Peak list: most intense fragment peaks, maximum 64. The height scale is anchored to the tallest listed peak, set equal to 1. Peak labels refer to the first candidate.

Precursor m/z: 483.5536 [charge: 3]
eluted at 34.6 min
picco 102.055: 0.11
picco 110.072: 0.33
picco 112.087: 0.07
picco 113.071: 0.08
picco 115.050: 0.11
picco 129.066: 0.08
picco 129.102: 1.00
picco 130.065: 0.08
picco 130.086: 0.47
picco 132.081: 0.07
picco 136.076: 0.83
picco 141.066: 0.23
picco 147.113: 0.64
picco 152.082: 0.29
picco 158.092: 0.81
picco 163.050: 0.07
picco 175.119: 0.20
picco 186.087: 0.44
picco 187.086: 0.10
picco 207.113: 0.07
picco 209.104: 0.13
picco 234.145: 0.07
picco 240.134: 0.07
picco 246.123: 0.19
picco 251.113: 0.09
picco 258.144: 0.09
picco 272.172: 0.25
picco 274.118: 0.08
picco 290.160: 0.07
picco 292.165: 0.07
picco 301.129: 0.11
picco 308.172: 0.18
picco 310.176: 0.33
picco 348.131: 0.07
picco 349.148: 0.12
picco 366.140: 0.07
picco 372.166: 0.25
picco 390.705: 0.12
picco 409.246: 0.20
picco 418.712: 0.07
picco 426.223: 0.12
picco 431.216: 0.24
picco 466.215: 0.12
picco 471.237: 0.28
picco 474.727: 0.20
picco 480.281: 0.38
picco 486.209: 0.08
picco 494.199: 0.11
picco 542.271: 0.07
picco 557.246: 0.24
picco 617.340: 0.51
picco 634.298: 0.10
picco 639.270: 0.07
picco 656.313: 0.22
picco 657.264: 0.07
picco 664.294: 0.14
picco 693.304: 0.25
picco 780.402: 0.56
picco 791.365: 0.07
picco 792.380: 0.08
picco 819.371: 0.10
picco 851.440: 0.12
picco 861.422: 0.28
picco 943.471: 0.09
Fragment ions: imm E at 102.055; imm H at 110.072; y(1)-H2O at 129.102; y(1)-NH3 at 130.086; imm Y at 136.076; y(1) at 147.113; a(1) at 152.082; b(2) at 251.113; y(2)-H2O at 258.144; b(3)-H2O at 348.131; b(3) at 366.140; b(4) at 494.199; b(5) at 657.264; y(5) at 664.294; y(6) at 792.380
Call: [Acetyl]-HADQYKEQMEK
Conf.: 75%
Measured neutral mass: 1447.639 Da

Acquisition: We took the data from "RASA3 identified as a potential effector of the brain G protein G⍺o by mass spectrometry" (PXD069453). Species sampled: Mus musculus. Experimental condition: material: whole brain lysate immunoprecipitate; treatment: control IgG IP; extract: gel plug in-gel tryptic digest. Protease for the digest: trypsin. Measurements were performed with Q Exactive Plus as the instrument.